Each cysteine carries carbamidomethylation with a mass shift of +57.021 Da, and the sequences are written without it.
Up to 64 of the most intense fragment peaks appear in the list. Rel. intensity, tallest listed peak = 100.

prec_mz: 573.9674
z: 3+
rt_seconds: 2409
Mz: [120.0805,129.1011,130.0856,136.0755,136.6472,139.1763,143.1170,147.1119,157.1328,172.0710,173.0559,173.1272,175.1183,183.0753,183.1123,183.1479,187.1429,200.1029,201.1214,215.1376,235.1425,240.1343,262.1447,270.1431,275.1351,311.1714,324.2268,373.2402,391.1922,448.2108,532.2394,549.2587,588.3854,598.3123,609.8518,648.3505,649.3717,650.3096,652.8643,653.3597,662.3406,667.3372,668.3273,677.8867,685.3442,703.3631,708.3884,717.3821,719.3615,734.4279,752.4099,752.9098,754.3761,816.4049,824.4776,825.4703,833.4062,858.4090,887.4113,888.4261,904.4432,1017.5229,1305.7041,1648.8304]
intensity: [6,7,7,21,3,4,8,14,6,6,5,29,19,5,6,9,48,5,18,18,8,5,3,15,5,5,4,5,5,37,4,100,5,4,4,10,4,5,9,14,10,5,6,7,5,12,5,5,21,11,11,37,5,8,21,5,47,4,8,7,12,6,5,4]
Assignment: LSSITSNLANGITGSER
P(correct): 99%
Mods: none; Elemental formula: C70H122N22O28; Backbone bonds with an ion: 10 of 16; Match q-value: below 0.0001; Source protein: Piwi domain-containing protein (ppw-2, Q9N585); Location: 334-350; Organism: Caenorhabditis elegans; Neutral mass: 1718.880 Da; Stretches of unproven order: L1-S2, S3-N7, S15-E16
Annotation: 175.1183: y1, 391.1922: y3, 448.2108: y4, 549.2587: y5, 275.1351: y5^2, 662.3406: y6, 719.3615: y7, 833.4062: y8, 904.4432: y9, 1017.5229: y10, 201.1214: b2, 703.3631: b7, 532.2394: y5-17, 887.4113: y9-17, 183.1123: b2-18, 270.1431: b3-18, 685.3442: b7-18, 173.1272: a2, 172.0710: int. NG, 187.1429: int. IT-28, 215.1376: int. IT

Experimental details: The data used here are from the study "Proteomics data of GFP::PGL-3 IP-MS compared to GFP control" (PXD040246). Sample from Caenorhabditis elegans. Sample details: material: embryos; treatment: heat stress (26 °C); extract: GFP-Trap immunoprecipitation. The proteins were cleaved with trypsin. Spectra from Orbitrap Exploris 480, fragmentation method HCD.